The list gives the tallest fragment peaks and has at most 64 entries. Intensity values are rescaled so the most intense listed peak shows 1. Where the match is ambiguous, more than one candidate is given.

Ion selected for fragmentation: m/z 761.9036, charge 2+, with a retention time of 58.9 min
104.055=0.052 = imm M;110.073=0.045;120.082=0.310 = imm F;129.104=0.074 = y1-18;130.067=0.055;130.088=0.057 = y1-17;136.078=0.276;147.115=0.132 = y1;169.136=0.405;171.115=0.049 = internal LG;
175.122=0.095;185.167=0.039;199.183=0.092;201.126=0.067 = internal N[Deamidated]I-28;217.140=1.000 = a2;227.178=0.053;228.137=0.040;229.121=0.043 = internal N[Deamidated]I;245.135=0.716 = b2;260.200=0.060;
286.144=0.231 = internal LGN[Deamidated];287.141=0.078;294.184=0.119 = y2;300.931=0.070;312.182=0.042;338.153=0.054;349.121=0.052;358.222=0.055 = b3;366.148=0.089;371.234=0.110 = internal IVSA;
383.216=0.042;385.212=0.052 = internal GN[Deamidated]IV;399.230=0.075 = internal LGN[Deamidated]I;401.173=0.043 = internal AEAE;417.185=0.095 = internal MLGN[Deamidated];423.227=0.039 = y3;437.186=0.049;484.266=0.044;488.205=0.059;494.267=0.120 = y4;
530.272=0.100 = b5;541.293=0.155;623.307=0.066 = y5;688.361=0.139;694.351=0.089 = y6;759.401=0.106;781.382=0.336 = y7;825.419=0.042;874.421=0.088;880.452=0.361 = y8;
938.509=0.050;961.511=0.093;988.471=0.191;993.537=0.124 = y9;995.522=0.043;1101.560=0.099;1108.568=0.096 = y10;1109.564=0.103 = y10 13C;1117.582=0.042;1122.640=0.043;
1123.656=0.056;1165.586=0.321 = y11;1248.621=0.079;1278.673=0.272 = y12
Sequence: IMLGN[Deamidated]IVSAEAEFK (almost certain, 99%)
PTMs: deamidation on N5; Molecular formula: C68H111N15O22S; Theoretical neutral mass: 1521.7749 Da; Intensity explained: 64%; Bond coverage: 12 of 13; Stretches of unproven order: I1-M2

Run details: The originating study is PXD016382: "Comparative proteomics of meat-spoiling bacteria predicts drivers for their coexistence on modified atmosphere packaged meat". Sample details: material: bacterial cells; medium: meat simulation medium; time: exponential growth phase. Proteins were cut into peptides with trypsin. Tandem mass spectra were obtained on Q Exactive HF-X by means of HCD fragmentation.